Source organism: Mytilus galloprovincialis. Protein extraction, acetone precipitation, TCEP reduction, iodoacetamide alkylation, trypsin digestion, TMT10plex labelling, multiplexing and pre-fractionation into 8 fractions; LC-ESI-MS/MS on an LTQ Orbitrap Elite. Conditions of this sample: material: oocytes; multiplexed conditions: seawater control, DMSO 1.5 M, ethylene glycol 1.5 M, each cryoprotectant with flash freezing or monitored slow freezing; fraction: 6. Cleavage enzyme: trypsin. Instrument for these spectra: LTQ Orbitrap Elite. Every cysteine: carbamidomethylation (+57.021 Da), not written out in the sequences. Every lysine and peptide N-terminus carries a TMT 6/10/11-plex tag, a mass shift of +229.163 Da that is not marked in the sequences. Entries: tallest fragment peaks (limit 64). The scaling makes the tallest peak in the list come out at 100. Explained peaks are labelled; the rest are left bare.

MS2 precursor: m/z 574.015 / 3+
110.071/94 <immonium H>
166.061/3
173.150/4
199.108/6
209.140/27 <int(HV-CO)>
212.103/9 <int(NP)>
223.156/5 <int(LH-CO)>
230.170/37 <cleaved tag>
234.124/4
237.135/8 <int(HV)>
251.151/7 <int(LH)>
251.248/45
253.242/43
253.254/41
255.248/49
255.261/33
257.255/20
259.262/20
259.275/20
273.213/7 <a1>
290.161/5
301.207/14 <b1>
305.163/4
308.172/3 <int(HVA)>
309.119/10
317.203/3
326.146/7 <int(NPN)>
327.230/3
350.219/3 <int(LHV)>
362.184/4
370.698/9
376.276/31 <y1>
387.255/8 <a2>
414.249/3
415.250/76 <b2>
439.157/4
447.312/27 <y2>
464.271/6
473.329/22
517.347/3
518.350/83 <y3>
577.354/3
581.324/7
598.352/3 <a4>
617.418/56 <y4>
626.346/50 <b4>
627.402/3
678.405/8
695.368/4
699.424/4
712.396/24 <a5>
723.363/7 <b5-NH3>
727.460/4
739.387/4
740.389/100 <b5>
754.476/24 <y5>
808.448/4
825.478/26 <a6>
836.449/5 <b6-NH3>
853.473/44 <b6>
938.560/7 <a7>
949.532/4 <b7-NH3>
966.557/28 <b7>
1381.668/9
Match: ANPNNLLHVAAK - very high, 99%
Modified residues: only the fixed ones
Calculated monoisotopic mass: 1719.0197 Da
Intensity explained: 67%
Cleavages seen: 10 of 11
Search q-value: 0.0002
Source protein: VWFD domain-containing protein (MGAL_10B075027, A0A8B6DL53)
Protein positions: 568-579
Neutral mass: 1719.023 Da
Probable second peptide in the scan: SFITHQHGEDLVPEPK (4+), giving 464.27 is b2, 473.33 is y2, 577.35 is b3, 678.41 is b4, 699.42 is y4, 1381.67 is b10